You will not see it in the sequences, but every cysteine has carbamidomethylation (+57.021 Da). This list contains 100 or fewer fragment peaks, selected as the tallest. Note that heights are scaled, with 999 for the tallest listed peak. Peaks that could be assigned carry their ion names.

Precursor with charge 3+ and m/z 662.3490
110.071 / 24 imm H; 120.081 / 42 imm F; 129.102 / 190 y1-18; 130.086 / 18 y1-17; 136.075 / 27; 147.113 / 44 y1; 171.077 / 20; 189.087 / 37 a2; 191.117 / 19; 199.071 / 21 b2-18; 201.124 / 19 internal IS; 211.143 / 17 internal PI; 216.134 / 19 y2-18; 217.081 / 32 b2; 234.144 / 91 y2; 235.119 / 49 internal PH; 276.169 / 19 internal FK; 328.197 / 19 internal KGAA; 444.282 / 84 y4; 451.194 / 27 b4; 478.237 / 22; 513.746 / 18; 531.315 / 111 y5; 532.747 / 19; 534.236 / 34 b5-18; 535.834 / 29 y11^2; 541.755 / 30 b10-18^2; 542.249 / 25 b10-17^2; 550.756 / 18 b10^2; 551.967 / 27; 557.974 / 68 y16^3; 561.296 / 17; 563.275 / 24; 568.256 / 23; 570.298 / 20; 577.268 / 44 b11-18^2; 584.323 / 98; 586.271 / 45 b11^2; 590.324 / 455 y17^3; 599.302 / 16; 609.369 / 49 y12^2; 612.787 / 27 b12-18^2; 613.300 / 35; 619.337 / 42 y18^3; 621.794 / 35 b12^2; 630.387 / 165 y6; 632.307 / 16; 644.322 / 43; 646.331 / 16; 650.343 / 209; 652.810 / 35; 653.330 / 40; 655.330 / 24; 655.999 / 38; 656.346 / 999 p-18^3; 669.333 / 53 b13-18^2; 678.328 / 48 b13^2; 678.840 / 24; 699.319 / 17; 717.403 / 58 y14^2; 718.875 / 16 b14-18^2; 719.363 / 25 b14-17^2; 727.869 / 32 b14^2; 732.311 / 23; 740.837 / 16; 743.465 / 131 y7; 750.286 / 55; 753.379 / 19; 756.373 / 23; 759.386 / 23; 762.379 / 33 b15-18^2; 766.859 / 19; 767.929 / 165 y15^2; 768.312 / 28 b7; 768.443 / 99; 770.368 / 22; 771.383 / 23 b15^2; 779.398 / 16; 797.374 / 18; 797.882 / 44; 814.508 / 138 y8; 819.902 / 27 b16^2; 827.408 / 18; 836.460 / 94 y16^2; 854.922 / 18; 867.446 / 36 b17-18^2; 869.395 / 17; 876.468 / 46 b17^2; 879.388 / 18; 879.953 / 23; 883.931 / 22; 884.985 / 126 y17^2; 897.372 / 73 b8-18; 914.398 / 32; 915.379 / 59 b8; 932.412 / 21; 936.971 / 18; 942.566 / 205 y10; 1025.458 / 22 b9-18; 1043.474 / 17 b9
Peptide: ESPHTSEFKGAALVSPISK [99%]
Molecular formula: C88H141N23O29
Neutral mass: 1984.025 Da
Residues whose order the peaks leave open: S6-E7

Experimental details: Sample details: run type: standard. Peptide fragmentation: HCD. These are synthetic peptides, not a digest.